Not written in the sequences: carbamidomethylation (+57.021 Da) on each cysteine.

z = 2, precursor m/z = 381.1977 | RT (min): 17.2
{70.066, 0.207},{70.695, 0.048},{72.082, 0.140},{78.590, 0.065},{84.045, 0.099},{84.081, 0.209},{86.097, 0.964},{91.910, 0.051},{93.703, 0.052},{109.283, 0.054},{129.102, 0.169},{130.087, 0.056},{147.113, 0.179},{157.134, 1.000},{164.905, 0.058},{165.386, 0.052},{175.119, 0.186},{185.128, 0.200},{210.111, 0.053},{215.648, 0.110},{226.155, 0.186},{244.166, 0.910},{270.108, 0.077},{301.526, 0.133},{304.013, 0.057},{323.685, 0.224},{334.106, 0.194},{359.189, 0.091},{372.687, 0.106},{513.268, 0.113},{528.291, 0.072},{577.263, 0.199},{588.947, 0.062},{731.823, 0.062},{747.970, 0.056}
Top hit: ALAM[Oxidation]DPK (99%)
Molecular formula: C32H56N8O11S | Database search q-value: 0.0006 | Observed mass: 760.381 Da | Order not shown by the fragments: A1-L2, A3-M4
Ion assignments:
70.066 → P immonium
84.081 → K-NH3 immonium
86.097 → L/I immonium
129.102 → y1-H2O
130.087 → y1-NH3
147.113 → y1
157.134 → a2
185.128 → b2
226.155 → y2-H2O
244.166 → y2
334.106 → AM[Oxidation]D internal
359.189 → y3
372.687 → precursor-NH3 2+
513.268 → y5-CH4SO
577.263 → y5

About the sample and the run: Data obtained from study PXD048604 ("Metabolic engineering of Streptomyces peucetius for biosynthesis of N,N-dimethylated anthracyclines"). The sample was taken from Streptomyces peucetius subsp. caesius. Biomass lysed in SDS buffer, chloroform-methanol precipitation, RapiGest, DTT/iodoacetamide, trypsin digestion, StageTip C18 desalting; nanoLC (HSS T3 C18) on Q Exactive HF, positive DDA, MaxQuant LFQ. The sample was digested using trypsin. Recorded with HCD fragmentation (instrument: Q Exactive HF).